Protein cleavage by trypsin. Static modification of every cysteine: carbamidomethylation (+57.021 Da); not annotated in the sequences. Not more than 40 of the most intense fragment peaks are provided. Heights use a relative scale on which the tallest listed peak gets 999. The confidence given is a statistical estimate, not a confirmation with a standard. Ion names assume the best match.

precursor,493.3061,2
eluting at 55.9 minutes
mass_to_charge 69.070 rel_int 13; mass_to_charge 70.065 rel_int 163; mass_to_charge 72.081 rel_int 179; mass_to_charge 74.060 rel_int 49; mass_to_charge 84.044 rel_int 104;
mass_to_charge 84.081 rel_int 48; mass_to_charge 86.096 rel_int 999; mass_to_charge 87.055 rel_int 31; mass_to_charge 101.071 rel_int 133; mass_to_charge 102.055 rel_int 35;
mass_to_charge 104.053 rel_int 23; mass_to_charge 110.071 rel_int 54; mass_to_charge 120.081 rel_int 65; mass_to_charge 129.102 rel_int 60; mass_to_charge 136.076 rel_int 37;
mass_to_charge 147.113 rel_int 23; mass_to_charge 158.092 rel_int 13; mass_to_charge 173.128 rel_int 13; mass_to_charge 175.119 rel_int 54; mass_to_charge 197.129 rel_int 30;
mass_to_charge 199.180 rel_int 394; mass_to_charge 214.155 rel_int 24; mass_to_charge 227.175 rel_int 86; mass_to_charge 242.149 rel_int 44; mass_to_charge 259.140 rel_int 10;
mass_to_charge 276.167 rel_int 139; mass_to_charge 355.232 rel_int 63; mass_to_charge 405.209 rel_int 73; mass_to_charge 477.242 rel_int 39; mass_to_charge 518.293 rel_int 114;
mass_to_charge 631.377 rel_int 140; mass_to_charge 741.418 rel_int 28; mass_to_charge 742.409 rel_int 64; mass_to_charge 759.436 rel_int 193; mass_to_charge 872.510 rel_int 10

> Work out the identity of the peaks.
  175.119 y1 +R
  276.167 y2 +T
  405.209 y3 +E
  518.293 y4 +L
  631.377 y5 +L
  759.436 y6 +Q
  227.175 b2 +LI
  355.232 b3 +Q
  158.092 y1-NH3
  259.140 y2-NH3
  741.418 y6-H2O
  742.409 y6-NH3
  199.180 a2
  214.155 IQ-CO internal
  242.149 IQ internal
  74.060 imm. T
  84.044 imm. E-H2O
  86.096 imm. L/I
  101.071 imm. Q
  102.055 imm. E

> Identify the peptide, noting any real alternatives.
LIQLLETR
Assignment confidence: 99%

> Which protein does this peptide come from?
Exonuclease (HGK51_01825, A0ABD7CBT4, Helicobacter pylori), residues 590 to 597 (other genes whose proteins hold it: 2).